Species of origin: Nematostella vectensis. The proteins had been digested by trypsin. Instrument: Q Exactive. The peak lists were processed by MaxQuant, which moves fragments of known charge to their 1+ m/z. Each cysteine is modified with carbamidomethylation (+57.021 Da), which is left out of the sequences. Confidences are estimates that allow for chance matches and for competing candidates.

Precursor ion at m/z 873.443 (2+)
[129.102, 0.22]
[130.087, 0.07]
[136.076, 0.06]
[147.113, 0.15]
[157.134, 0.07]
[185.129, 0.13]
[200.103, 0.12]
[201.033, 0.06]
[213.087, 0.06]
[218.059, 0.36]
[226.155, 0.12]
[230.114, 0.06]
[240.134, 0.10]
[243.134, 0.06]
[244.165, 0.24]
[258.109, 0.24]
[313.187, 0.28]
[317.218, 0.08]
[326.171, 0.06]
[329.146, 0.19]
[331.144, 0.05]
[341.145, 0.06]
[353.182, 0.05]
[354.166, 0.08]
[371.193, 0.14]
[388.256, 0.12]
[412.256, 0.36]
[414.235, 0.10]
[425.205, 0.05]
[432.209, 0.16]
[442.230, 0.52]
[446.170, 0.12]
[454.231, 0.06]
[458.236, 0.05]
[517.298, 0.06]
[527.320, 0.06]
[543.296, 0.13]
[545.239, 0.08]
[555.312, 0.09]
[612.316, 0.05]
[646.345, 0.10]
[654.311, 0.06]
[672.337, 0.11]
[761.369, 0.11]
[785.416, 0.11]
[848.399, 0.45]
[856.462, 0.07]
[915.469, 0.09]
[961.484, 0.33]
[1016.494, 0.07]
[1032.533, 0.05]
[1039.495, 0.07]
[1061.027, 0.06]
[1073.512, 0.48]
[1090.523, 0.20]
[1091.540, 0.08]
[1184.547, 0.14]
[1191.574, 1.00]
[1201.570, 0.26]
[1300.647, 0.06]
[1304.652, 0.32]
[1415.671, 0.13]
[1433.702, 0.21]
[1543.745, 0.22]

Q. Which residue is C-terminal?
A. K, lysine.

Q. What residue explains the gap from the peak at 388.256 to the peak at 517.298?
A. Subtraction gives 129.042, which matches the residue mass of glutamate (E) (129.043).

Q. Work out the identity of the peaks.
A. 147.113 (y1 +K) | 317.218 (y3 +AV) | 388.256 (y4 +A) | 517.298 (y5 +E) | 646.345 (y6 +E) | 761.369 (y7 +D) | 848.399 (y8 +S) | 961.484 (y9 +L) | 1090.523 (y10 +E) | 1191.574 (y11 +T) | 1304.652 (y12 +I) | 1433.702 (y13 +E) | 185.129 (b2 +IA) | 313.187 (b3 +Q) | 442.230 (b4 +E) | 555.312 (b5 +I) | 129.102 (y1-H2O) | 130.087 (y1-NH3) | 1543.745 (y14-H2O) | 425.205 (b4-NH3) | 157.134 (a2) | 414.235 (a4) | 527.320 (a5) | 200.103 (int(AQ)) | 230.114 (int(QE-CO)) | 243.134 (int(EI)) | 258.109 (int(QE)) | 329.146 (int(AQE)) | 353.182 (int(QEI-H2O)) | 371.193 (int(QEI))

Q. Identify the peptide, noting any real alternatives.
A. IAQEITELSDEEAAVK (prob. 0.99)